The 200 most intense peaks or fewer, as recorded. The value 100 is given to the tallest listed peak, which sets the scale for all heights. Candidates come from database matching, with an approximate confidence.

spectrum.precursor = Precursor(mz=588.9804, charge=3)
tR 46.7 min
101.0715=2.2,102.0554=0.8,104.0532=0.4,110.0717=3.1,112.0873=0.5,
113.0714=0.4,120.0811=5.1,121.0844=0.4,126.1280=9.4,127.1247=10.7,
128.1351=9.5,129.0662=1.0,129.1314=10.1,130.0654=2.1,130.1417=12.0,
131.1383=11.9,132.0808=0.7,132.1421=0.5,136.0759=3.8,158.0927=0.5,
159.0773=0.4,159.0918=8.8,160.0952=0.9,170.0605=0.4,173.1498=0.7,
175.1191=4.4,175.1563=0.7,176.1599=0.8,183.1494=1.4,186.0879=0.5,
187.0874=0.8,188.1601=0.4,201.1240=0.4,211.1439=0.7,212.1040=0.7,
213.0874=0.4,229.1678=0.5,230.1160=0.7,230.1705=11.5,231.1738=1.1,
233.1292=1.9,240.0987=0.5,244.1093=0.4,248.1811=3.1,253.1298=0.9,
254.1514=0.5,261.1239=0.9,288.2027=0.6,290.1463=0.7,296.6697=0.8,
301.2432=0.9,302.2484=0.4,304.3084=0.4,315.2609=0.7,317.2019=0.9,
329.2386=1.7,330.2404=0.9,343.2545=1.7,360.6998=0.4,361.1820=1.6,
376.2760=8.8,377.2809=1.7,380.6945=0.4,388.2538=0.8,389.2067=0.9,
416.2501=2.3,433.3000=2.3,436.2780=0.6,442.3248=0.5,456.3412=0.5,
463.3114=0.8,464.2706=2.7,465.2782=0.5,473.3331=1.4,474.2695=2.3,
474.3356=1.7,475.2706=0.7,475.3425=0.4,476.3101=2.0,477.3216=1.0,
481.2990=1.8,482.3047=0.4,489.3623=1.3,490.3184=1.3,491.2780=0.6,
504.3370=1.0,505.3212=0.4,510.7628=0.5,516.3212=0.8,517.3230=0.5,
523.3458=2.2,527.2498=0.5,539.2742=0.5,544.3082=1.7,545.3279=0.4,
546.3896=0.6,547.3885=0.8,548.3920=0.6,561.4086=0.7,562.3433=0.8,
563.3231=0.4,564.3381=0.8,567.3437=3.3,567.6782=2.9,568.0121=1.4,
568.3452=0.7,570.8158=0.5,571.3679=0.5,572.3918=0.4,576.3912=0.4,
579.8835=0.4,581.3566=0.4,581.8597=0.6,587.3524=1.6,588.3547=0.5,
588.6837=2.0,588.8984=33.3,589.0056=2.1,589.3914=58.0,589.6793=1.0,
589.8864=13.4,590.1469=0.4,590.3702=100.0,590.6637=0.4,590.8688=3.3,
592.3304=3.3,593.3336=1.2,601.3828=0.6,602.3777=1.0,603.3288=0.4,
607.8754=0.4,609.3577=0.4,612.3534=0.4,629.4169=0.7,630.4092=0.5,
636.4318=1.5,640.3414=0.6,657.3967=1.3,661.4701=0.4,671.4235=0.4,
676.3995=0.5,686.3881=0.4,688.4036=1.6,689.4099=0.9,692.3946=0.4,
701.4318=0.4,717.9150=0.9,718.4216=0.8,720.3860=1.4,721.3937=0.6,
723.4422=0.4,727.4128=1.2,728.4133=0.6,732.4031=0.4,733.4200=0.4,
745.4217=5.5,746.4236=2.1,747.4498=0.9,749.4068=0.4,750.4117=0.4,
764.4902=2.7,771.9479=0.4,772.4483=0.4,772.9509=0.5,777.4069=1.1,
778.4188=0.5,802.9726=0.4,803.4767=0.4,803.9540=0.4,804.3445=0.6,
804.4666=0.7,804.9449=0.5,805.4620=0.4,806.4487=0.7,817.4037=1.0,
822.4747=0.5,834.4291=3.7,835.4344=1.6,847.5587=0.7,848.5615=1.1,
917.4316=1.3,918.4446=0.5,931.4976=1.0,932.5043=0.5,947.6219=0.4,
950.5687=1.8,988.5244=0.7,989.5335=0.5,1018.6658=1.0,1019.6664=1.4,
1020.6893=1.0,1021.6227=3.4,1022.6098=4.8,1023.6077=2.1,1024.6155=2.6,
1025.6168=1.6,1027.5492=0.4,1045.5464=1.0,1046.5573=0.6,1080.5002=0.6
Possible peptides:
* [TMT6plex]-SFQQGGWGTLLADR 0.99
Modifications: a TMT 6/10/11-plex tag on the N-terminus
Elemental formula: C76[13C]4H122N21[15N]O23
Intensity explained: 29%
Bonds covered: 13 of 13
Taxon: Rattus norvegicus
Peak assignments: 101.0715 -> imm(Q), 112.0873 -> imm(R-NH3), 120.0811 -> imm(F), 121.0844 -> imm(F) 13C, 126.1280 -> reporter ion, 127.1247 -> reporter ion, 128.1351 -> reporter ion, 129.1314 -> reporter ion, 130.1417 -> reporter ion, 131.1383 -> reporter ion, 132.1421 -> reporter ion 13C, 158.0927 -> y1-NH3, 159.0918 -> imm(W), 160.0952 -> imm(W) 13C, 175.1191 -> y1, 230.1705 -> whole tag, 231.1738 -> whole tag 13C, 290.1463 -> y2, 317.2019 -> b1, 361.1820 -> y3, 436.2780 -> a2, 464.2706 -> b2, 465.2782 -> b2 13C, 474.2695 -> y4, 475.2706 -> y4 13C, 564.3381 -> a3, 587.3524 -> y5, 588.3547 -> y5 13C, 592.3304 -> b3, 593.3336 -> b3 13C, 688.4036 -> y6, 689.4099 -> y6 13C, 692.3946 -> a4, 720.3860 -> b4, 721.3937 -> b4 13C, 727.4128 -> y7-H2O, 728.4133 -> y7-H2O 13C, 745.4217 -> y7, 746.4236 -> y7 13C, 777.4069 -> b5, 817.4037 -> b6-NH3, 834.4291 -> b6, 835.4344 -> b6 13C, 931.4976 -> y8, 932.5043 -> y8 13C, 988.5244 -> y9, 989.5335 -> y9 13C, 1027.5492 -> y10-H2O, 1045.5464 -> y10, 1046.5573 -> y10 13C

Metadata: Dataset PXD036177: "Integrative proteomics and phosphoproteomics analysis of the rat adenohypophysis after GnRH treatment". The sample comes from Rattus norvegicus. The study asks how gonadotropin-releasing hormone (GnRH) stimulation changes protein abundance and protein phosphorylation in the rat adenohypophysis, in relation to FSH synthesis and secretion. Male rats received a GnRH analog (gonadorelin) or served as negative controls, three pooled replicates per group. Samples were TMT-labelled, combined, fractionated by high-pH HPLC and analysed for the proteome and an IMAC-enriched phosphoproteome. The sample: material: adenohypophysis; multiplexed conditions: negative control and GnRH (gonadorelin) treated. Peptides were produced with trypsin as the protease. The instrument was Q Exactive HF, and the fragmentation method was HCD.